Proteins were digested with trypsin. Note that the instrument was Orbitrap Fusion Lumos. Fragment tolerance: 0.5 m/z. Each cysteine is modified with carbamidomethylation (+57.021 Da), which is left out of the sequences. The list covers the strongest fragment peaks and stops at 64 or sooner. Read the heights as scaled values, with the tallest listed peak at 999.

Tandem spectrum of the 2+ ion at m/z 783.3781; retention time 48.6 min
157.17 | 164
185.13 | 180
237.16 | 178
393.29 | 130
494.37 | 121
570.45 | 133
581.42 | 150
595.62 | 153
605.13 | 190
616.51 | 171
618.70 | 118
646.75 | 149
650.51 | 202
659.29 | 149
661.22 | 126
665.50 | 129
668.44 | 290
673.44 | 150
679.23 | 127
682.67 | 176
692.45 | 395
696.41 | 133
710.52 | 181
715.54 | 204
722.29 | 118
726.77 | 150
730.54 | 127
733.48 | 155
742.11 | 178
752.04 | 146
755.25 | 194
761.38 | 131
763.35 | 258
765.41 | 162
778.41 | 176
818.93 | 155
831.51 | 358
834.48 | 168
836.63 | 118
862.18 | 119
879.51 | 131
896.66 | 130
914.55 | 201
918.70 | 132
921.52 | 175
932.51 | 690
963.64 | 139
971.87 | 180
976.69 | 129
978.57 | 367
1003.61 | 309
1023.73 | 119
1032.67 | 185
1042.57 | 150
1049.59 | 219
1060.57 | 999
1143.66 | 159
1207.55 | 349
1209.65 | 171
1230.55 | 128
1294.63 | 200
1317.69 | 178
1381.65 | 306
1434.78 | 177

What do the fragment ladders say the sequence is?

Precursor m/z = 783.3781, charge = 2+, neutral mass = 1564.742 Da.

y ladder, read from the C-terminal end, beginning with water plus a proton (19.018):
y? 494.37: +475.35 = an open gap
y? 581.42: +87.05 = S
y? 668.44: +87.02 = S
y? 831.51: +163.07 = Y
y? 932.51: +101.00 = T
y? 1003.61: +71.10 = A
y? 1060.57: +56.96 = G
y? 1207.55: +146.98 = a mass that would fit F, or M(+15.99)
y? 1294.63: +87.08 = S
y? 1381.65: +87.02 = S
Intact peptide (MH+) less the final y ion: 184.10 = a gap (could be A + L/I, or P + S, in either order)

Result: [184.10 Da]SS[146.98 Da]GATYSS[475.35 Da], incomplete where a mass is shown.

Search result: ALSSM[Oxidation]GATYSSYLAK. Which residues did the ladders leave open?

184.10 Da is AL, whose residues add up to 184.121.
146.98 Da is M[Oxidation], whose residues add up to 147.035.
475.35 Da is YLAK, whose residues add up to 475.279.
The whole peptide comes to 1564.744 Da, against 1564.742 measured.

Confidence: 0.99
Fragment annotation: a2 (157.17), b2 (185.13), y4 (494.37), y5 (581.42), y6 (668.44), y7 (831.51), y8 (932.51), y9 (1003.61), y10-H2O (1042.57), y10 (1060.57), y11 (1207.55), y12 (1294.63), y13 (1381.65)